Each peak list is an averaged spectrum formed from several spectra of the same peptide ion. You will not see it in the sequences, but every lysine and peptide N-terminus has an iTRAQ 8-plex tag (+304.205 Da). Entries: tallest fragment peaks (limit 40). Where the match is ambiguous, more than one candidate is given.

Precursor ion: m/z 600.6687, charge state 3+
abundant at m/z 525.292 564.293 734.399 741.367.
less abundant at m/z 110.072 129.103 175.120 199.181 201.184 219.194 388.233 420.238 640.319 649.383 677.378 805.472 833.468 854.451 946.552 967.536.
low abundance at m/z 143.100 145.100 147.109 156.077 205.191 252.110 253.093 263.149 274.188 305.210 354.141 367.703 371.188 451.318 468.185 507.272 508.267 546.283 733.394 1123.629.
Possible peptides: {"DSGLGVLITDHNVR": "secure, 99%"}
Matched peaks: imm(H) (110.072), y1 (175.120), int HN (252.110), int DH (253.093), y4 2+ (263.149), y2 (274.188), cleaved tag (305.210), int TDH (354.141), y6 2+ (371.188), y3 (388.233), b1 (420.238), int TDHN (468.185), b2 (507.272), y4-NH3 (508.267), y4 (525.292), b3-H2O (546.283), b3 (564.293), y5 (640.319), a4 (649.383), b4 (677.378), b5 (734.399), y6 (741.367), a6 (805.472), b6 (833.468), y7 (854.451), b7 (946.552), y8 (967.536), y10 (1123.629)

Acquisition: This one is from Escherichia coli. Precursors were fragmented using HCD.